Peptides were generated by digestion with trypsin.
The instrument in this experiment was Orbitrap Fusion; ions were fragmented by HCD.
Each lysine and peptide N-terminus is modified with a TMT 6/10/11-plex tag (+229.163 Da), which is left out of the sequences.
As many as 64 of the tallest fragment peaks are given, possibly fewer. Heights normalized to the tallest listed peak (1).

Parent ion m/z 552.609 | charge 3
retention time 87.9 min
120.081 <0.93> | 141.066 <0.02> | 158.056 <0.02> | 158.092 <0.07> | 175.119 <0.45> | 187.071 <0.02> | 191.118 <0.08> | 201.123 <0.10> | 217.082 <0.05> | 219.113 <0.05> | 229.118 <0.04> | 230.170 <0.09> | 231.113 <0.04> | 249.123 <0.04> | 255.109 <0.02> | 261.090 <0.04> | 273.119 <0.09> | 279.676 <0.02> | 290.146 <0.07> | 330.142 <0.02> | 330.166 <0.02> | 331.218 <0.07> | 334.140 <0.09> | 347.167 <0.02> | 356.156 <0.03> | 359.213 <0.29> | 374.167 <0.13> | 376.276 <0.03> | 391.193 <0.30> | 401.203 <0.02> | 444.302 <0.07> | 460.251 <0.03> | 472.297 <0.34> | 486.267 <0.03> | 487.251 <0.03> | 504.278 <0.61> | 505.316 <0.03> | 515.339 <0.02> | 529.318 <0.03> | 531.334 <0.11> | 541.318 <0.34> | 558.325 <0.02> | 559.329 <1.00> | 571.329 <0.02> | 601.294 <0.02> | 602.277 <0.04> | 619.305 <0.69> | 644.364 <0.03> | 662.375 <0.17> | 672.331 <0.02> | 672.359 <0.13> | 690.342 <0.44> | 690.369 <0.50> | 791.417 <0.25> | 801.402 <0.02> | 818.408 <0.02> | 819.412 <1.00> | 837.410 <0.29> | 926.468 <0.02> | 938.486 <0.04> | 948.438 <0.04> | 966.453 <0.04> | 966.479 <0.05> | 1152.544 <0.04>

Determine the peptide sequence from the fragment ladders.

The neutral mass is 1654.805 Da for the 3+ precursor at m/z 552.609.

y series | from C-terminus | start H2O + H+ (19.018):
y1 175.119: +156.101 = R
y2 290.146: +115.027 = D
y3 391.193: +101.047 = T
y4 504.278: +113.085 = L/I
y5 619.305: +115.027 = D
y6 690.342: +71.037 = A
y7 837.410: +147.068 = F
y8 966.453: +129.043 = E
How far from the last y ion to MH+? 689.36 = an open gap

b ions: N-terminus first, starting mass one proton (1.007):
b1 359.213: +358.206 = E with the terminal +229.16
b2 472.297: +113.084 = L/I
b3 559.329: +87.032 = S
b4 690.369: +131.040 = M
b5 819.412: +129.043 = E
b6 966.479: +147.067 = F
b? 1152.544: +186.065 = possibly W, or A + D, or E + G

Answer: the peptide is ELSMEFADITDR, with calculated mass 1654.808 Da. Telling L from I takes more than these masses.

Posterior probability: 99%
Fragment ions:
* 120.081 = F immonium
* 158.092 = y1-NH3+
* 175.119 = y1+
* 187.071 = AD internal
* 191.118 = FA-CO internal
* 201.123 = LS internal
* 217.082 = TD internal
* 219.113 = FA internal
* 229.118 = DI internal
* 230.170 = tag ion
* 261.090 = ME internal
* 273.119 = y2-NH3+
* 290.146 = y2+
* 330.166 = DIT internal
* 331.218 = a1+
* 334.140 = FAD internal
* 359.213 = b1+
* 374.167 = y3-NH3+
* 391.193 = y3+
* 401.203 = ADIT internal
* 444.302 = a2+
* 472.297 = b2+
* 486.267 = y4-H2O+
* 487.251 = y4-NH3+
* 504.278 = y4+
* 531.334 = a3+
* 541.318 = b3-H2O+
* 559.329 = b3+
* 601.294 = y5-H2O+
* 602.277 = y5-NH3+
* 619.305 = y5+
* 662.375 = a4+
* 672.331 = y6-H2O+
* 672.359 = b4-H2O+
* 690.342 = y6+
* 690.369 = b4+
* 791.417 = a5+
* 801.402 = b5-H2O+
* 819.412 = b5+
* 837.410 = y7+
* 938.486 = a6+
* 948.438 = y8-H2O+
* 966.453 = y8+
* 966.479 = b6+
* 1152.544 = b8+